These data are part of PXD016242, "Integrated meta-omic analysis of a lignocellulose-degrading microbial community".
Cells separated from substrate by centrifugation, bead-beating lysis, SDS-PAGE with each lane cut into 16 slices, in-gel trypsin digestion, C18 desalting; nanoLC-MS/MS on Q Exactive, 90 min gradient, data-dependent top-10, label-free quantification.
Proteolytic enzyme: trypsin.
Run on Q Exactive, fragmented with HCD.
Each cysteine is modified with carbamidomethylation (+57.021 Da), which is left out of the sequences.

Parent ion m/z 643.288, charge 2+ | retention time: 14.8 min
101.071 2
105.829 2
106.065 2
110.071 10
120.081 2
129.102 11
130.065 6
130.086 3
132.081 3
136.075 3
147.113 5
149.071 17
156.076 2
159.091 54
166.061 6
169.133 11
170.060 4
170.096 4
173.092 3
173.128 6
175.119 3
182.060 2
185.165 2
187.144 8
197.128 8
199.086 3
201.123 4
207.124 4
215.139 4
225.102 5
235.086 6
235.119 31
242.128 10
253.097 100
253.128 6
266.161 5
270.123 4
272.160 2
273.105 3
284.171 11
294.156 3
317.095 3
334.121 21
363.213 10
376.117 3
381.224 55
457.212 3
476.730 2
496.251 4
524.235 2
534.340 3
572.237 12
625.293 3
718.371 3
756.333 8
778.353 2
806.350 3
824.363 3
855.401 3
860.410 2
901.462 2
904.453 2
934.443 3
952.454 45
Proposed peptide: WM[Oxidation]PVMEDPHK, firm
Mods: oxidation on M2 | Calculated mass: 1284.5631 Da | Explained intensity: 48% | Backbone bonds with an ion: 8 of 9 | Protein: Alanine--glyoxylate aminotransferase 1 (COPRO5265_1352, B5Y5X4) | Location: 228-237 | Organism: Coprothermobacter proteolyticus
Annotated peaks: {"H immonium": 110.071, "y1-H2O": 129.102, "y1-NH3": 130.086, "y1": 147.113, "W immonium": 159.091, "y2-H2O": 266.161, "b2-CH4SO": 270.123, "y2": 284.171, "b2": 334.121, "y3-H2O": 363.213, "internal MED": 376.117, "y3": 381.224, "internal PVME": 457.212, "y8(2+)": 476.730, "y4": 496.251, "internal PVMED": 572.237, "y5": 625.293, "y6": 756.333, "y7": 855.401, "y8-H2O": 934.443, "y8": 952.454}